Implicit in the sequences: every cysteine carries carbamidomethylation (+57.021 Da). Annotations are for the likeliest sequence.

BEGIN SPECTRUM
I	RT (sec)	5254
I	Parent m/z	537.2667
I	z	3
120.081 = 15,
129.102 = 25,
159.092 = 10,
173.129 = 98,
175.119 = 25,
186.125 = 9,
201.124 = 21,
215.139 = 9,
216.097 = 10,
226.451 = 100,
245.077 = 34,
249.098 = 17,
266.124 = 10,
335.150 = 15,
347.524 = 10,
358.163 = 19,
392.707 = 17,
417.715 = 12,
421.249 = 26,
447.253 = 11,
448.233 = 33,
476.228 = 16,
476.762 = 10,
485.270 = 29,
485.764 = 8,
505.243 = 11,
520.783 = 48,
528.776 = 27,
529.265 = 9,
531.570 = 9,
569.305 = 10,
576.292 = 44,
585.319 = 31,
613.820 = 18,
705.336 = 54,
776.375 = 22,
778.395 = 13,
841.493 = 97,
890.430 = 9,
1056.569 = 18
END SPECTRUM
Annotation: 175.119: y1; 335.150: y2; 448.233: y3; 576.292: y4; 705.336: y5; 776.375: y6; 266.124: b2; 417.715: b7++; 249.098: b2-NH3; 476.228: b4-NH3
Top candidate: QHLNLNNAEQLCR (high)
Formula: C65H108N24O22S
Explained intensity: 25%
Backbone bonds with an ion: 7 of 12
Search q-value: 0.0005
Protein match: Phosphatidylserine lipase ABHD16A (ABHD16A, O95870)
Protein positions: 405-417
Species: Homo sapiens
Order not fixed by the main ion series: Q1-H2, L3-N7

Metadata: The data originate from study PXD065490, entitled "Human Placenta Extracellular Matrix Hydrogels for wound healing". Sample from Homo sapiens. Sample details: material: decellularized placental extracellular matrix. Digestion was done with trypsin. Acquisition was done on Orbitrap Exploris 480.